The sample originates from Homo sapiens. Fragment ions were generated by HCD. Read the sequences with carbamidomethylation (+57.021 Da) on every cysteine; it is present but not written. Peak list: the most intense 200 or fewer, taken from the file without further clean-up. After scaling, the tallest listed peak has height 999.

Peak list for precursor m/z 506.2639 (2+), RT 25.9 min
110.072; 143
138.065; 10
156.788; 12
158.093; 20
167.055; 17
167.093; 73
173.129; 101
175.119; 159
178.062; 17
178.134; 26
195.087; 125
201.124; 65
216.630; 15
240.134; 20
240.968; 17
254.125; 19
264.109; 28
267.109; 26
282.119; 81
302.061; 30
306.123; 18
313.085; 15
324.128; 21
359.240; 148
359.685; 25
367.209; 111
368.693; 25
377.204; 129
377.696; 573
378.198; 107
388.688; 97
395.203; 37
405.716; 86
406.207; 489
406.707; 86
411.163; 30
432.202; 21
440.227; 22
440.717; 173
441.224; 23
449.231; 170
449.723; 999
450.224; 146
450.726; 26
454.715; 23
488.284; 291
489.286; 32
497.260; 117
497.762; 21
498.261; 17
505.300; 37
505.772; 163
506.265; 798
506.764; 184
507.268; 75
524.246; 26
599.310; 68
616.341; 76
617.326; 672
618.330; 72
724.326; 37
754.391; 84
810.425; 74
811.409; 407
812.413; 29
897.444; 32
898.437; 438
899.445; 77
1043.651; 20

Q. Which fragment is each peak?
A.
m/z 110.072: imm H
m/z 158.093: y1-NH3
m/z 167.093: internal GH-CO
m/z 173.129: a2
m/z 175.119: y1
m/z 195.087: internal GH
m/z 201.124: b2
m/z 240.134: b3-H2O
m/z 264.109: internal SGH-H2O
m/z 267.109: internal HQ(deam)
m/z 282.119: internal SGH
m/z 324.128: internal GHQ(deam)
m/z 359.240: y3
m/z 367.209: a4
m/z 368.693: y6-H2O(2+)
m/z 377.696: y6(2+)
m/z 378.198: y6(2+) isotope
m/z 395.203: b4
m/z 406.207: y7(2+)
m/z 406.707: y7(2+) isotope
m/z 411.163: internal SGHQ(deam)
m/z 440.717: y8-H2O(2+)
m/z 449.723: y8(2+)
m/z 450.224: y8(2+) isotope
m/z 450.726: y8(2+) 2nd isotope
m/z 488.284: y4
m/z 489.286: y4 isotope
m/z 497.260: prec-H2O(2+)
m/z 497.762: prec-H2O(2+) isotope
m/z 498.261: prec-H2O(2+) 2nd isotope
m/z 506.265: prec(2+)
m/z 506.764: prec(2+) isotope
m/z 507.268: prec(2+) 2nd isotope
m/z 524.246: b5
m/z 599.310: y5-H2O
m/z 617.326: y5
m/z 618.330: y5 isotope
m/z 724.326: b7
m/z 754.391: y6
m/z 811.409: y7
m/z 812.413: y7 isotope
m/z 898.437: y8
m/z 899.445: y8 isotope

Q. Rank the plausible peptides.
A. ISGHQ(deam)EALR
How sure: secure

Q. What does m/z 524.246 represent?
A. That's b5 at m/z 524.246, in other words the first 5 residues (ISGHQ), charge 1+.